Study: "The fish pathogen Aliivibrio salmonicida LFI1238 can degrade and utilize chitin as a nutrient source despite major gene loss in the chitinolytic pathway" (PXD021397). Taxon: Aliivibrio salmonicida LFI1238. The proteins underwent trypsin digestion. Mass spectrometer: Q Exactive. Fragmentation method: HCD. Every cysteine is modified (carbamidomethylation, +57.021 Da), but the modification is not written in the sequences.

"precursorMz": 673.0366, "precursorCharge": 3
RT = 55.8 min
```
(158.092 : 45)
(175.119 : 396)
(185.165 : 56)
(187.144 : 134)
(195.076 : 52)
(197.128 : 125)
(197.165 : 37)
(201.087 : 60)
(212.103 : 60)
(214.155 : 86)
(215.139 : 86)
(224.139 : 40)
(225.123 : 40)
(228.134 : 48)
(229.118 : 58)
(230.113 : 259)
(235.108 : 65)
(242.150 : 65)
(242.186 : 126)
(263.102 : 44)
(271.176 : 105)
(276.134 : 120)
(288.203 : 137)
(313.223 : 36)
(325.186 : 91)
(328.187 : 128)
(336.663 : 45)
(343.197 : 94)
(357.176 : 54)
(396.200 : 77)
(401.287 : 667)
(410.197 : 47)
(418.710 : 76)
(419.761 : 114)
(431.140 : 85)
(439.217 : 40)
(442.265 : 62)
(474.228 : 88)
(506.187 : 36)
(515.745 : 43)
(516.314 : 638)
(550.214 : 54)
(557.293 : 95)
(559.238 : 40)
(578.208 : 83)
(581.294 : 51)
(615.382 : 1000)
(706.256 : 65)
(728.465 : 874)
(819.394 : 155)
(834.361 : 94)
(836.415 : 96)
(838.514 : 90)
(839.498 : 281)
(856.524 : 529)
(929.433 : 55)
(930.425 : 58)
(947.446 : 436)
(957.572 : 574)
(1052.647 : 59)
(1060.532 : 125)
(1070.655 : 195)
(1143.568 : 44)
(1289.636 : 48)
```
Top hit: IKAEDDFQLTQLVDILR 99%
Elemental formula: C90H149N23O29; Monoisotopic mass: 2016.0892 Da; Intensity explained: 90%; Bond coverage: 15 of 16; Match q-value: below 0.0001; Source protein: Nucleotide-binding protein VSAL_I1728 (VSAL_I1728, B6EN03); Protein positions: 48-64; Protein's organism: Aliivibrio salmonicida
Peak identities: y1 at 175.12 | y2 at 288.20 | y3 at 401.29 | y4 at 516.31 | y5 at 615.38 | y6 at 728.47 | y7 at 856.52 | y8 at 957.57 | y9 at 1070.66 | b2 at 242.19 | b3 at 313.22 | b4 at 442.27 | b5 at 557.29 | b6^2 at 336.66 | b7 at 819.39 | b7^2 at 410.20 | b8 at 947.45 | b8^2 at 474.23 | b9 at 1060.53 | b10^2 at 581.29 | b11 at 1289.64 | y1-NH3 at 158.09 | y2-NH3 at 271.18 | y7-H2O at 838.51 | y7-NH3 at 839.50 | y7-H2O^2 at 419.76 | y9-H2O at 1052.65 | b8-H2O at 929.43 | b8-NH3 at 930.43 | b10-H2O at 1143.57 | int. LT-CO at 187.14 | int. LT-H2O at 197.13 | int. AE at 201.09 | int. TQ-H2O at 212.10 | int. QL-CO at 214.16 | int. LT at 215.14 | int. DI at 229.12 | int. TQ at 230.11 | int. DF-CO at 235.11 | int. QL at 242.15 | int. DF at 263.10 | int. FQ at 276.13 | int. QLT-H2O at 325.19 | int. LVD at 328.19 | int. QLT at 343.20 | int. AEDD at 431.14 | int. DDFQ at 506.19